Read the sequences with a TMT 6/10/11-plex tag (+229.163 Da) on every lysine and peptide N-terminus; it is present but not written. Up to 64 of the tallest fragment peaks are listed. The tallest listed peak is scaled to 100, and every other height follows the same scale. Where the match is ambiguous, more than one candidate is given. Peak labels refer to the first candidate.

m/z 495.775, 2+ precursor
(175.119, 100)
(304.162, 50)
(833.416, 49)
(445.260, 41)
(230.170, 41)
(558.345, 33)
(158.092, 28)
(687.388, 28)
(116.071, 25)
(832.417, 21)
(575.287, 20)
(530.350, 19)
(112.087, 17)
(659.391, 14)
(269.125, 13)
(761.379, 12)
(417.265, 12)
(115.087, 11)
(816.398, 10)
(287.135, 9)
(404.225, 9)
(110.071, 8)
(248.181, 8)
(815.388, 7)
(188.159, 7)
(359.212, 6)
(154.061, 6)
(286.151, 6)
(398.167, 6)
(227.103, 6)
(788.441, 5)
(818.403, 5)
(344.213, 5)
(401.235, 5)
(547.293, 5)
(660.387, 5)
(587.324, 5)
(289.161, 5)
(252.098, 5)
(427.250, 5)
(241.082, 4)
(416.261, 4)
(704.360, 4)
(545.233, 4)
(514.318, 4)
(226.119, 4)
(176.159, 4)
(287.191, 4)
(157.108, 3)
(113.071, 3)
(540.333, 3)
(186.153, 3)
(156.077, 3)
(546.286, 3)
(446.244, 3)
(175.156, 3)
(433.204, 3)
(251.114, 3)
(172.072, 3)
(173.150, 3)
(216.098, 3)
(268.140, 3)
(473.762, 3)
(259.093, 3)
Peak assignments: y_1 = 175.119, y_2 = 304.162, y_3 = 433.204, y_4 = 546.286, y_6 = 704.360, b_1 = 287.191, b_2 = 344.213, b_3 = 445.260, b_4 = 558.345, b_5 = 687.388, y_1-H2O = 157.108, y_1-NH3 = 158.092, y_2-H2O = 286.151, y_2-NH3 = 287.135, b_3-H2O = 427.250, b_4-H2O = 540.333, a_3 = 417.265, a_4 = 530.350, a_5 = 659.391, int. EE-H2O = 241.082, int. EE = 259.093, immonium R-NH3 = 112.087, cleaved tag = 230.170
Potential peptides: {"GGTLEER": "99%"}
PTMs: only the fixed ones
Explained intensity: 58%
Backbone bonds with an ion: 6 of 6
Source protein: Splicing factor 3A subunit 3 (SF3A3, Q12874)
Location: 275-281
Measured neutral mass: 989.535 Da

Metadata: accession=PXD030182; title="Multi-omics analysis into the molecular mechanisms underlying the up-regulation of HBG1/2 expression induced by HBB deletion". Derived from Homo sapiens. Digestion was done with trypsin. Fragmentation: HCD; instrument: LTQ Orbitrap.